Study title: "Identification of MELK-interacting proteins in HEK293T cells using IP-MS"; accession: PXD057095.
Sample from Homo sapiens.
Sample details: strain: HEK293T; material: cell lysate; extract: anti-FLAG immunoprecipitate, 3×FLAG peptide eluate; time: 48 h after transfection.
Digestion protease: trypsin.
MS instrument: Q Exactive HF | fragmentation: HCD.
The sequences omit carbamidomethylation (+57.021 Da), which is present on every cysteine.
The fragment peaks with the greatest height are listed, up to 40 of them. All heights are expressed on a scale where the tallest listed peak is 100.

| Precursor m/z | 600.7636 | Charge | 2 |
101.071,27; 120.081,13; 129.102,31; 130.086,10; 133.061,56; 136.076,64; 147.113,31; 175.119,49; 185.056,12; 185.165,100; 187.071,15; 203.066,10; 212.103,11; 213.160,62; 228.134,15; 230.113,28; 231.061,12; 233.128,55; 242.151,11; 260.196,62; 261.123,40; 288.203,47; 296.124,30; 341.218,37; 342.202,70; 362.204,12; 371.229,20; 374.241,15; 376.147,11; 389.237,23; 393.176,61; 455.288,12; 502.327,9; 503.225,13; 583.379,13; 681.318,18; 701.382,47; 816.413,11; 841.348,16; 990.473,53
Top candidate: ADTQTYQPYN - favoured, 70%
Precursor neutral mass: 1199.513 Da
Ions assigned:
imm(Q) 101.071
y1 133.061
imm(Y) 136.076
b2 187.071
y2 296.124
y3-NH3 376.147
y3 393.176
y4-H2O 503.225